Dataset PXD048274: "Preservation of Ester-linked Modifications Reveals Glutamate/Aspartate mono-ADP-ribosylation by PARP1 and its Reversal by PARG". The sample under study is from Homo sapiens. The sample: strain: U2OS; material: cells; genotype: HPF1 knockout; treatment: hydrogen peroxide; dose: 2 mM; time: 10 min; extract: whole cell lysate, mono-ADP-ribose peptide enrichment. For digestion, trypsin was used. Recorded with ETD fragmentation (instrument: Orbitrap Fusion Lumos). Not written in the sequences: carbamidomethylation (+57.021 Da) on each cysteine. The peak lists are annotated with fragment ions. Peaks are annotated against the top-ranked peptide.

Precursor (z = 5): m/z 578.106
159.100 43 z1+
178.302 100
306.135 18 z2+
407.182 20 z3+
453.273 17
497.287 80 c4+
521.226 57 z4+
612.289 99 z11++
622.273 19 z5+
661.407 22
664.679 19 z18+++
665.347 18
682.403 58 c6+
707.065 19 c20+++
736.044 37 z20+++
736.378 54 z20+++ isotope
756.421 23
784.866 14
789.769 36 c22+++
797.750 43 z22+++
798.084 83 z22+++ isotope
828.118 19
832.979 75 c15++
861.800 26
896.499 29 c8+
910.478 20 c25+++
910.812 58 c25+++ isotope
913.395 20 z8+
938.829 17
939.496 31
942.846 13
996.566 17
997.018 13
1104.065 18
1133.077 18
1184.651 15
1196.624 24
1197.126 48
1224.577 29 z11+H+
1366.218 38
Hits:
- GFFKKGDVVIVLTGWRPGSGFTNTM[Oxidation]R (very likely, 90%)
PTMs: oxidation on M25
Formula: C132H204N36O35S
Calculated monoisotopic mass: 2885.5011 Da
Intensity explained: 65%
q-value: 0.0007
From protein: Pyruvate kinase PKM (PKM, P14618)
Protein positions: 501-526
Measured neutral mass: 2885.494 Da
Stretches of unproven order: G1-K4, K5-G6, D7-V8, V9-W15, R16-G18, S19-G20